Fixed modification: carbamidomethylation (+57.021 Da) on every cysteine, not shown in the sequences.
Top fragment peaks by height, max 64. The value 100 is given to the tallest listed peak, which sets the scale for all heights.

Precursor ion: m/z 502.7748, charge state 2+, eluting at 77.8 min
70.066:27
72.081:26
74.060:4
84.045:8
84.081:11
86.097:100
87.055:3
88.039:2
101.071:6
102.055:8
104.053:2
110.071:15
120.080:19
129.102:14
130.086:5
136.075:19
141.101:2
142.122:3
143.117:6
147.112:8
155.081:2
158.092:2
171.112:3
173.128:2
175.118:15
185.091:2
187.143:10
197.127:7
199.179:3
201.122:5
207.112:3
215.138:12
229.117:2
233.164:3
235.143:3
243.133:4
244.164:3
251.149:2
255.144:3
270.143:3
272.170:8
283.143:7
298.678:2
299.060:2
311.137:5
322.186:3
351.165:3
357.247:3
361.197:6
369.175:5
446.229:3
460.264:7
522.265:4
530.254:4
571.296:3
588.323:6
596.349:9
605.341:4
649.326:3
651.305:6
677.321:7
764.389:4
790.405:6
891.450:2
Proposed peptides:
1. ITLFEEPR (very strong, 99%)
Modifications: none | Molecular formula: C46H73N11O14 | Theoretical neutral mass: 1003.5338 Da | Precursor error: +1.2 ppm | Explained intensity: 50% | Bonds covered: 6 of 7 | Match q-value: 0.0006 | Protein: Exosome complex component 10 (EXOSC10, A0A671VE92) | Observed mass: 1003.535 Da | Stretches of unproven order: none
Fragment assignments: 86.097 (L/I immonium) | 70.066 (P immonium) | 120.080 (F immonium) | 175.118 (y1) | 215.138 (b2) | 187.143 (a2) | 102.055 (E immonium) | 84.045 (E-H2O immonium) | 272.170 (y2) | 677.321 (y5) | 197.127 (b2-H2O) | 790.405 (y6) | 74.060 (T immonium) | 530.254 (y4) | 255.144 (y2-NH3) | 446.229 (y7++) | 158.092 (y1-NH3) | 891.450 (y7)

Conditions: Organism: Sparus aurata. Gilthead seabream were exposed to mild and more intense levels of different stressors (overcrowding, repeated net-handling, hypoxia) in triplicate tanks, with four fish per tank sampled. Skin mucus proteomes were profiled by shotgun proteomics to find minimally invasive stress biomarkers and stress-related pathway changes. Sample conditions: material: skin mucus; treatment: hypoxia. Proteolysis was carried out with trypsin. For these measurements the instrument was Q Exactive.